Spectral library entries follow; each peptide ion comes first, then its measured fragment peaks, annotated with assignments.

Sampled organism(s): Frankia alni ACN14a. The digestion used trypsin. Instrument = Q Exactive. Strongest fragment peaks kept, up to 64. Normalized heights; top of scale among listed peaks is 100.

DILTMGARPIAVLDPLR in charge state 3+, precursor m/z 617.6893
<peaks>
385.256   100 y3+
201.124   99 a2+
755.432   48 y14++
229.118   41 b2+
811.977   36 y15++
704.910   28 y13++
514.273   28
187.144   27 internal-LT-CO
769.465   26
175.119   25 y1+
639.388   25 y12++
1125.610   23
215.139   19 internal-LT
1238.692   19 b12+
1024.563   13
720.938   13
893.525   12
993.611   11 y9+
635.887   10
819.991   10
600.372   7
342.203   7 b3+
425.239   7 b4-H2O+
629.300   7
136.076   7
888.506   6
339.204   6
368.229   6 y3-NH3+
173.129   5
1240.711   5
444.757   4
430.289   4
155.082   4
803.460   4 y15-NH3++
543.822   4
500.287   4 y4+
728.372   4
199.181   4 internal-IL-CO
443.253   4 b4+
575.285   4
183.113   4
630.320   4
156.102   4
183.149   4 internal-PI-CO
760.429   4
692.435   4
692.928   4
141.102   4
871.480   4
783.469   4 y7+
197.129   4 internal-LT-H2O
613.364   4 y5+
802.971   3 y15-H2O++
797.974   3
870.494   3
316.187   3
499.299   3
211.143   3 internal-PI
268.165   3
513.309   3
227.175   3 internal-IL
367.244   3 y3-H2O+
452.286   3
171.113   3 internal-AV
</peaks>
Probability: 99%

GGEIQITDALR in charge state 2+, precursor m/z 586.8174
<peaks>
86.097   100 imm. L/I
244.093   90 b3+
930.544   83
816.458   82 y7+
577.342   81
831.476   76
688.399   75 y6+
575.315   67 y5+
214.155   60
175.119   56 y1+
242.150   51
718.392   51
115.051   45 b2+
197.128   44
224.139   42
196.145   40
717.389   37
929.545   35 y8+
830.474   33
359.240   31 y3+
799.434   26 y7-NH3+
102.055   24 imm. E
157.134   23
357.176   22 b4+
329.181   18 a4+
323.208   17
185.128   16
603.347   16
286.140   16
660.369   15
120.081   15
341.219   15
798.447   15 y7-H2O+
474.302   14
800.421   13
353.222   13
674.344   13
288.202   13 y2+
701.377   13
399.725   13 y7-H2O++
101.071   13 imm. Q
169.134   12
225.121   12
732.360   10
700.376   10
324.194   10
187.071   10
989.472   9
243.157   9
1043.625   9
311.169   9
143.119   9
130.050   9
84.045   9 imm. E-H2O
136.076   9
185.165   9
187.108   8
216.098   8 a3+
485.235   8 b5+
189.123   8
860.414   8
129.066   8
296.197   7
110.072   7
</peaks>
Probability: 99%

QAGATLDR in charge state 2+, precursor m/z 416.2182
<peaks>
175.120   100 y1+
345.977   88
407.215   87 precursor-H2O++
72.082   76
86.097   76 imm. L/I
186.124   69
129.103   62
70.066   50
91.058   45
84.082   40
344.975   33
158.093   33 y1-NH3+
154.098   31
290.147   31 y2+
504.282   30 y4+
110.072   30
159.077   29
632.341   29 y6+
130.087   29
403.231   28 y3+
147.113   27
617.410   27
155.081   25
101.071   22 a1+
274.187   22
214.119   21
475.262   21
141.102   21
73.047   20
182.093   19 b2-H2O+
131.081   19
346.974   18
102.055   18
185.165   18
183.077   17 b2-NH3+
230.115   16 internal-GAT
288.204   16
84.045   16 imm. Q-NH3
172.108   16 a2+
307.666   15 y6-H2O++
112.087   15 imm. R-NH3
74.061   15 imm. T
557.307   14 y5-H2O+
169.098   9
246.156   9
116.071   9
136.076   9
143.117   8
87.056   8
115.087   7
120.081   7
187.144   7
283.139   7
200.103   7 b2+
398.704   7
187.071   7
129.066   7
157.133   7
212.104   7 internal-GAT-H2O
60.056   6
213.160   6
517.333   6
215.139   6
113.071   6
</peaks>
Probability: 99%